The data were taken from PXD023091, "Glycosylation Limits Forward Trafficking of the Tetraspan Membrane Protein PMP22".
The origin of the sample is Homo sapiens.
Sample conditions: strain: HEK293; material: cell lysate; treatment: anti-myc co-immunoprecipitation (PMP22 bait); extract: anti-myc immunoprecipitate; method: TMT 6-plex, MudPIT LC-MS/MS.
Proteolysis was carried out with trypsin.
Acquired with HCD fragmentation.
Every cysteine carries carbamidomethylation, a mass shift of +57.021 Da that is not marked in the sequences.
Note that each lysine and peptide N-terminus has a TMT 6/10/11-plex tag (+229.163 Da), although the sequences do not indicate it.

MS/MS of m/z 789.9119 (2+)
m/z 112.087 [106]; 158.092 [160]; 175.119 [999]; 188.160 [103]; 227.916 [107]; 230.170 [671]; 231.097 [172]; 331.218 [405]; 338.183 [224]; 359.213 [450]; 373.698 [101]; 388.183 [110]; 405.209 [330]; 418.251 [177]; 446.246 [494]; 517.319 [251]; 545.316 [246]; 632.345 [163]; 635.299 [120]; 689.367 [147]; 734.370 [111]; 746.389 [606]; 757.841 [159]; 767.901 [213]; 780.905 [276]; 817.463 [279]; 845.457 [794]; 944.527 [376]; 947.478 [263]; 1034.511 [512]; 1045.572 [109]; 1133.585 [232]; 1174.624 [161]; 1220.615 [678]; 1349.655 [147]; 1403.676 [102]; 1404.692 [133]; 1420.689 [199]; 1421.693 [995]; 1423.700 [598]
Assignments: {"y1 +R": 175.119, "y3 +TE": 405.209, "y5 +TE": 635.299, "y6 +V": 734.370, "y9 +GGV": 947.478, "y10 +S": 1034.511, "y11 +V": 1133.585, "y12 +S": 1220.615, "b1 +E": 359.213, "b2 +S": 446.246, "b3 +V": 545.316, "b4 +S": 632.345, "b5 +G": 689.367, "b6 +G": 746.389, "b7 +V": 845.457, "b8 +V": 944.527, "b9 +T": 1045.572, "b10 +E": 1174.624, "y1-NH3": 158.092, "y3-NH3": 388.183, "a1": 331.218, "a2": 418.251, "a3": 517.319, "a7": 817.463, "parent-H2O++": 780.905, "int TE": 231.097, "Imm-R-NH3": 112.087, "whole tag": 230.170}
Best candidate: ESVSGGVVTETER 99%
Theoretical neutral mass: 1577.8100 Da
Precursor error: -0.5 ppm
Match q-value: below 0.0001
From protein: Intermembrane lipid transfer protein VPS13B (VPS13B, Q7Z7G8)
Neutral mass: 1577.809 Da
Order taken from the database: T11-E12